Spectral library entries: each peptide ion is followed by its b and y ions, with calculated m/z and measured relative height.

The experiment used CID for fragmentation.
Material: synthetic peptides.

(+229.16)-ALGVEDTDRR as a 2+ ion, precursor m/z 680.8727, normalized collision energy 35
301.207	5	b1
331.220	48	y2
414.291	5	b2
446.247	2	y3
471.313	5	b3
530.773	2	y9(2+)
547.295	25	y4
570.381	8	b4
593.817	22	b9(2+)
662.322	16	y5
699.424	22	b5
791.364	2	y6
814.451	68	b6
890.433	2	y7
915.498	2	b7
947.454	3	y8
1030.525	100	b8
1060.538	2	y9
1186.627	50	b9

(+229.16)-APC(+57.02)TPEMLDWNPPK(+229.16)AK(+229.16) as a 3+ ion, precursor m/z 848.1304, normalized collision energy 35
301.207	11	b1
376.276	6	y1
402.789	3	y3(2+)
447.313	5	y2
451.315	10	y4(2+)
499.842	100	y5(2+)
556.863	8	y6(2+)
558.291	5	b3
649.903	80	y7(2+)
659.338	16	b4
707.416	5	y8(2+)
763.958	3	y9(2+)
804.571	6	y3
829.479	7	y10(2+)
885.434	13	b6
901.624	20	y4
942.526	20	y12(2+)
993.050	3	y13(2+)
998.676	77	y5
1016.474	11	b7
1048.539	7	b14(2+)
1073.065	2	y14(2+)
1084.058	9	b15(2+)
1112.719	13	y6
1121.592	59	y15(2+)
1129.558	9	b8
1244.585	57	b9
1298.798	6	y7
1413.825	2	y8
1430.665	3	b10
1526.910	2	y9
1544.708	20	b11

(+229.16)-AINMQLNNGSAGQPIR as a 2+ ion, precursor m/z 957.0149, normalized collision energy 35
301.207	27	b1
385.256	38	y3
414.291	39	b2
513.314	3	y4
528.334	79	b3
570.336	25	y5
627.831	32	y12(2+)
641.373	25	y6
659.375	52	b4
693.351	10	y13(2+)
728.405	21	y7
785.426	40	y8
787.433	100	b5
899.469	46	y9
900.517	82	b6
1013.512	90	y10
1014.560	49	b7
1126.596	88	y11
1128.603	42	b8
1185.625	15	b9
1254.655	70	y12
1272.657	12	b10
1343.694	23	b11
1385.695	43	y13
1400.715	10	b12
1499.738	79	y14
1528.774	50	b13
1612.822	43	y15
1625.827	1	b14
1738.911	19	b15

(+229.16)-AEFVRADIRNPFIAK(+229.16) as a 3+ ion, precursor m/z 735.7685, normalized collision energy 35
376.276	4	y1
430.250	1	b2
447.313	4	y2
509.780	3	b7(2+)
560.397	2	y3
577.318	1	b3
594.377	100	y8(2+)
644.372	5	b9(2+)
676.387	1	b4
687.409	3	y10(2+)
701.394	5	b10(2+)
707.465	3	y4
804.518	11	y5
814.994	2	y12(2+)
823.454	1	b12(2+)
832.488	1	b5
879.996	1	b13(2+)
888.528	2	y13(2+)
915.515	2	b14(2+)
918.561	5	y6
1018.552	59	b7
1187.746	1	y8

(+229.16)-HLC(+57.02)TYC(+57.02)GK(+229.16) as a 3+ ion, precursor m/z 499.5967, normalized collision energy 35
217.152	1	y2(2+)
240.660	2	b2(2+)
297.168	27	y3(2+)
320.676	12	b3(2+)
367.229	6	b1
371.199	28	b4(2+)
376.276	19	y1
378.699	13	y4(2+)
429.223	20	y5(2+)
433.297	80	y2
452.731	29	b5(2+)
480.313	14	b2
509.238	3	y6(2+)
532.746	37	b6(2+)
561.257	5	b7(2+)
565.780	9	y7(2+)
593.328	100	y3
640.344	11	b3
741.392	17	b4
756.391	13	y4
857.439	5	y5
904.455	17	b5

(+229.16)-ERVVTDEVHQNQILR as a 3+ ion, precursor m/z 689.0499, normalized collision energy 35
258.161	5	b2(2+)
288.203	5	y2
357.229	2	b4(2+)
359.213	5	b1
386.227	5	y6(2+)
401.287	5	y3
407.753	5	b5(2+)
454.757	34	y7(2+)
465.266	100	b6(2+)
504.291	24	y8(2+)
515.314	5	b2
529.346	10	y4
529.788	46	b7(2+)
568.812	15	y9(2+)
579.322	32	b8(2+)
614.382	10	b3
626.326	15	y10(2+)
643.389	46	y5
647.851	71	b9(2+)
676.849	41	y11(2+)
711.881	20	b10(2+)
713.451	10	b4
726.384	2	y12(2+)
768.902	7	b11(2+)
771.447	59	y6
775.918	7	y13(2+)
814.498	10	b5
832.931	20	b12(2+)
853.968	7	y14(2+)
889.473	17	b13(2+)
908.506	32	y7
929.525	22	b6
946.015	15	b14(2+)
1007.574	10	y8
1058.568	17	b7
1136.617	39	y9
1157.636	22	b8
1251.644	2	y10

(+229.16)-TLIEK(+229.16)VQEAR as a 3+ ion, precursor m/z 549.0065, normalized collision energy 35
175.119	19	y1
188.103	3	y3(2+)
246.156	33	y2
331.218	11	b1
375.199	3	y3
444.302	16	b2
480.295	33	y6(2+)
503.257	7	y4
522.347	53	b5(2+)
557.386	16	b3
571.881	47	b6(2+)
601.359	17	y8(2+)
602.326	9	y5
635.910	75	b7(2+)
657.901	39	y9(2+)
686.429	97	b4
700.432	100	b8(2+)
735.950	70	b9(2+)
959.584	1	y6
1088.626	2	y7
1142.755	1	b6
1314.794	2	y9

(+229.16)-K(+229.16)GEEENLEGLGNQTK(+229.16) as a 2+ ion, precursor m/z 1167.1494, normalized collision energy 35
376.276	10	y1
473.780	1	y7(2+)
477.323	13	y2
587.428	24	b1
605.382	9	y3
629.856	1	b7(2+)
644.450	7	b2
694.377	3	b8(2+)
719.425	9	y4
722.888	6	b9(2+)
773.492	28	b3
776.446	45	y5
779.430	5	b10(2+)
807.941	1	b11(2+)
864.962	5	b12(2+)
873.939	2	y14(2+)
889.530	10	y6
902.535	31	b4
928.991	10	b13(2+)
946.552	100	y7
979.515	3	b14(2+)
1031.577	38	b5
1075.594	29	y8
1145.620	39	b6
1188.679	14	y9
1258.704	30	b7
1302.721	29	y10
1387.747	81	b8
1431.764	18	y11
1444.768	18	b9
1557.852	28	b10
1560.807	14	y12
1614.874	8	b11
1689.849	3	y13
1728.917	13	b12
1746.871	21	y14
1856.975	9	b13
1958.023	6	b14

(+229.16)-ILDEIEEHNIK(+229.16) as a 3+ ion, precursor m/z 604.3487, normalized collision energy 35
343.254	5	b1
370.734	42	y4(2+)
376.276	100	y1
435.256	21	y5(2+)
456.338	4	b2
489.360	70	y2
499.777	10	y6(2+)
556.319	25	y7(2+)
571.365	43	b3
620.840	19	y8(2+)
661.843	73	b9(2+)
678.354	2	y9(2+)
700.408	43	b4
718.385	34	b10(2+)
734.896	7	y10(2+)
740.462	17	y4
813.492	25	b5
869.504	6	y5
942.535	40	b6
998.547	2	y6
1071.577	45	b7

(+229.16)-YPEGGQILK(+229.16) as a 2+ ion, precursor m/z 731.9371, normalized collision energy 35
376.276	17	y1
393.234	33	b1
489.360	14	y2
490.286	2	b2
535.824	9	y8(2+)
602.444	8	y3
619.329	13	b3
676.350	5	b4
787.524	4	y5
844.545	20	y6
861.430	6	b6
973.588	4	y7
974.514	9	b7
1070.641	100	y8
1087.599	11	b8

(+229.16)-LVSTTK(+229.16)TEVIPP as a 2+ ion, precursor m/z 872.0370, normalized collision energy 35
343.254	1	b1
554.318	1	y5
659.903	4	b8(2+)
700.914	2	y11(2+)
709.437	17	b9(2+)
765.979	100	b10(2+)
814.505	11	b11(2+)
1530.951	8	b10

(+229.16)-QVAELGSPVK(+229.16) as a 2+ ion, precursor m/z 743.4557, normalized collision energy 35
358.229	56	b1
376.276	48	y1
457.297	46	b2
475.344	4	y2
528.334	39	b3
572.397	90	y3
657.377	100	b4
659.429	34	y4
716.450	86	y5
770.461	60	b5
827.482	33	b6
829.534	59	y6
914.514	56	b7
958.577	29	y7
1011.567	6	b8
1029.614	57	y8
1110.636	27	b9
1128.683	45	y9

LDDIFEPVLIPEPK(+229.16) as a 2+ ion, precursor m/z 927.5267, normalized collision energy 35
344.145	1	b3
376.276	3	y1
473.328	14	y2
561.360	2	y8(2+)
602.371	3	y3
604.298	1	b5
625.882	1	y9(2+)
699.424	100	y4
733.340	12	b6
812.508	23	y5
813.471	5	y12(2+)
830.393	1	b7
1024.660	2	y7
1042.546	16	b9
1121.713	34	y8
1155.630	52	b10
1250.756	4	y9
1381.725	3	b12
1397.824	4	y10